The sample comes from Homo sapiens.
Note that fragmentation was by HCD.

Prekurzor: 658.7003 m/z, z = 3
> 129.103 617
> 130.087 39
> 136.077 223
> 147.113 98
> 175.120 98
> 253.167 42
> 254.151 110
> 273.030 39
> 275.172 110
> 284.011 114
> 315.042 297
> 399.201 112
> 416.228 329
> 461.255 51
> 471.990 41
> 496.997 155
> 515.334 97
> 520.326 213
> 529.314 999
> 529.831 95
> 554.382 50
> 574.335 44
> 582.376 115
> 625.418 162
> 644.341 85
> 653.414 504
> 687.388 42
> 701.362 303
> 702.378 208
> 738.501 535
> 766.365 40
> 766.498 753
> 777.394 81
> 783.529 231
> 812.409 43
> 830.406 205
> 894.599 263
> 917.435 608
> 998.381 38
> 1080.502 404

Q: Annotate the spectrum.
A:
175.120	y(1)
416.228	y(4)
529.314	y(5)
644.341	y(6)
701.362	y(7)
830.406	y(8)
917.435	y(9)
1080.502	y(10)
582.376	b(5)
653.414	b(6)
766.498	b(7)
894.599	b(8)
399.201	y(4)-NH3
253.167	b(2)-NH3
520.326	b(9)-H2O++
554.382	a(5)
625.418	a(6)
738.501	a(7)
136.077	Y immonium

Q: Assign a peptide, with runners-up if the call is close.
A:
- LRLQAAIKYSEGDLPGSR | secure

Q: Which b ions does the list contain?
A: b5, b6, b7 and b8.